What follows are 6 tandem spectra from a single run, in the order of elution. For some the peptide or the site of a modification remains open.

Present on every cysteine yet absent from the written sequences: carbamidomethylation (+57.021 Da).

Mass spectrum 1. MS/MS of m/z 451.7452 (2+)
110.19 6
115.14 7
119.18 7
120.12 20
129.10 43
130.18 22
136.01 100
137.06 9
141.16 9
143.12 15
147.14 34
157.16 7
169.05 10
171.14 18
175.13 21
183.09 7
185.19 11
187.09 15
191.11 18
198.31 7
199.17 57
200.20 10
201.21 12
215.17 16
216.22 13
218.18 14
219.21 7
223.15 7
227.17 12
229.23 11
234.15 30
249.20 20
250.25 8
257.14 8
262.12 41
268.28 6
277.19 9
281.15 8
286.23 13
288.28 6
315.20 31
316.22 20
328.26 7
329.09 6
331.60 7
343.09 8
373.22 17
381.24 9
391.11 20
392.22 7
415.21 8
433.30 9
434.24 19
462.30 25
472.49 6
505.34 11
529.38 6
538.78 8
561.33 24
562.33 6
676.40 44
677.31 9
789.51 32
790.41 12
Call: ILDVAEDK (confidence 99%)
Mass error: +0.2 ppm; Explained intensity: 37%; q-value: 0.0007
Interpreted peaks:
147.14  y1
262.12  y2
391.11  y3
462.30  y4
561.33  y5
281.15  y5 2+
676.40  y6
789.51  y7
227.17  b2
129.10  y1-H2O
373.22  y3-H2O
199.17  a2
392.22  y3 iso1
562.33  y5 iso1
677.31  y6 iso1
790.41  y7 iso1

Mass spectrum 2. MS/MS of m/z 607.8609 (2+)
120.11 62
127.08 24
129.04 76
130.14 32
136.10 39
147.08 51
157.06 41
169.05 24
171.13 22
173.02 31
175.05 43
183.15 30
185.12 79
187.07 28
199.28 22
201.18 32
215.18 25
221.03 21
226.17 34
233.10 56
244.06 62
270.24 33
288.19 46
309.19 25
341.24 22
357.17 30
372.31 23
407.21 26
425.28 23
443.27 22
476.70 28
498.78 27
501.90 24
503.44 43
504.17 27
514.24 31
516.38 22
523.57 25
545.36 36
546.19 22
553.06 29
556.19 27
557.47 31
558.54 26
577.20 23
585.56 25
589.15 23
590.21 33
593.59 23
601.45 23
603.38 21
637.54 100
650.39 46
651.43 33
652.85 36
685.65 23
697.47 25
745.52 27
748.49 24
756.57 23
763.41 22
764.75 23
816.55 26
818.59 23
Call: KDITVIMVAPK (confidence 25%)
Interpreted peaks:
147.08  y1
545.36  y5
357.17  b3
557.47  b5
129.04  y1-H2O
226.17  y2-H2O or b2-H2O
244.06  y2 or b2

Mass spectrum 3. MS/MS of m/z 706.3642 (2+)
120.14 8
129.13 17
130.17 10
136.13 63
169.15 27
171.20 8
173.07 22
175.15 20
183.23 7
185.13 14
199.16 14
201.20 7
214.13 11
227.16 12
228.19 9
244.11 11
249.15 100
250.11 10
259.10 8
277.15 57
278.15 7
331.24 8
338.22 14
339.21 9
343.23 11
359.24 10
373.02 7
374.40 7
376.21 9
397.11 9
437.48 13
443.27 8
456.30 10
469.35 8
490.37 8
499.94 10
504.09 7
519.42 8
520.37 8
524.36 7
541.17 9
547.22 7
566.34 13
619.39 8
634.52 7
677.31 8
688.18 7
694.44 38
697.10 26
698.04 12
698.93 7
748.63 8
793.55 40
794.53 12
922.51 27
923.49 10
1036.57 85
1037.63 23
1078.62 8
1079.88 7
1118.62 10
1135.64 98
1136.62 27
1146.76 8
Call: YIVNEVQEVYR (confidence 99%)
Mass error: -0.3 ppm; Explained intensity: 55%; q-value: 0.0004
Interpreted peaks:
175.15  y1
338.22  y2
566.34  y4
694.44  y5
793.55  y6
922.51  y7
1036.57  y8
1135.64  y9
277.15  b2
376.21  b3
490.37  b4
619.39  b5
1118.62  y9-NH3
259.10  b2-H2O
359.24  b3-NH3
249.15  a2
794.53  y6 iso1
923.49  y7 iso1
1037.63  y8 iso1
1136.62  y9 iso1

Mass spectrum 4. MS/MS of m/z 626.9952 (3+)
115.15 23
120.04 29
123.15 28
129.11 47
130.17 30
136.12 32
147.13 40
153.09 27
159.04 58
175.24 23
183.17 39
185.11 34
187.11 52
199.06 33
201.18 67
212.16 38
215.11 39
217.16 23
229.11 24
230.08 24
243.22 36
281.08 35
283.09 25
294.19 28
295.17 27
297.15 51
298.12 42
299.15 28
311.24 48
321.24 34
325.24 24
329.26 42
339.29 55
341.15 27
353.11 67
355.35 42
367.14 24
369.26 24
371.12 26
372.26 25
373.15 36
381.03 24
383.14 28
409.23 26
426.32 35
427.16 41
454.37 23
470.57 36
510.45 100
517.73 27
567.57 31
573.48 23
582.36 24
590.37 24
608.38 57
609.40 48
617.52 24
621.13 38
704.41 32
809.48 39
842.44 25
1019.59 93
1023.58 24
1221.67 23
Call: QTIESVSDPLEEYLKK (confidence 99%)
Mass error: +0.8 ppm; Explained intensity: 26%; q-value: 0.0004
Interpreted peaks:
147.13  y1
809.48  y6
1019.59  y8
510.45  y8 2+
567.57  y9 2+
1221.67  y10
704.41  y12 2+
230.08  b2
129.11  y1-H2O
212.16  b2-H2O
325.24  b3-H2O
454.37  b4-H2O
842.44  b8-H2O
621.13  precursor-H2O 3+
136.12  immonium Y

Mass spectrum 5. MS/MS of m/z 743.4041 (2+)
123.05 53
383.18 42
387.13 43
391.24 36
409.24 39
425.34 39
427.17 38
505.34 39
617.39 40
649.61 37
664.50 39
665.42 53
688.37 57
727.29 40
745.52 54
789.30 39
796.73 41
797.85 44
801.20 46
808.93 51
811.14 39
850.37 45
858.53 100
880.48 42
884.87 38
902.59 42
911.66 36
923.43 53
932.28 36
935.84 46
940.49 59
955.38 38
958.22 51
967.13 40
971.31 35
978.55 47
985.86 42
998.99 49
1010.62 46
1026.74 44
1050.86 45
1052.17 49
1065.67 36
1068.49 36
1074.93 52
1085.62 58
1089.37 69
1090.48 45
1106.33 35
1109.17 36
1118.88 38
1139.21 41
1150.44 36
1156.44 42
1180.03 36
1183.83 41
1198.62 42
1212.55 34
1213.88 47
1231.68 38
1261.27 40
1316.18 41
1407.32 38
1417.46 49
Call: GNTGANLLQLLESR (confidence 99%)
Mass error: -0.7 ppm; Explained intensity: 13%; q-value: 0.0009
Interpreted peaks:
391.24  y3
617.39  y5
745.52  y6
858.53  y7
1085.62  y9
1213.88  y11
383.18  b5-H2O

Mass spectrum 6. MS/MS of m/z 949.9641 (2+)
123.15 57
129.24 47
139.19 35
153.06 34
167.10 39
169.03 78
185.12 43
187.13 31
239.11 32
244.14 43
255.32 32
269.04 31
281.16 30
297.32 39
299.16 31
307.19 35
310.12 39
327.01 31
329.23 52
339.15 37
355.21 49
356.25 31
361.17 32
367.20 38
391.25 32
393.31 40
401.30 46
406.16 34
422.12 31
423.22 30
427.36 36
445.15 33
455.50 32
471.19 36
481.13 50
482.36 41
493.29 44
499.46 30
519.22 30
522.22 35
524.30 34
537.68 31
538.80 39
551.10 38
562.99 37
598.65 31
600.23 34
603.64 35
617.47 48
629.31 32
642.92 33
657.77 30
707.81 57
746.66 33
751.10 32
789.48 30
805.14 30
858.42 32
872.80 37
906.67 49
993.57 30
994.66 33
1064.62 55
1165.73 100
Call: GYGAGNDVTASGVFSDLLR (confidence 90%)
Mass error: -1.8 ppm; Explained intensity: 15%; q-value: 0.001
Interpreted peaks:
401.30  y3
603.64  y5
906.67  y8
993.57  y9
1064.62  y10
1165.73  y11
406.16  b5
499.46  y4-NH3

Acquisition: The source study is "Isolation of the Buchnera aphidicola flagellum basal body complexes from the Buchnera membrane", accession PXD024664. Species sampled: Buchnera aphidicola str. APS (Acyrthosiphon pisum). Proteolysis: trypsin. MS used: Orbitrap Fusion. Expect fragment mass errors of up to 0.5 m/z.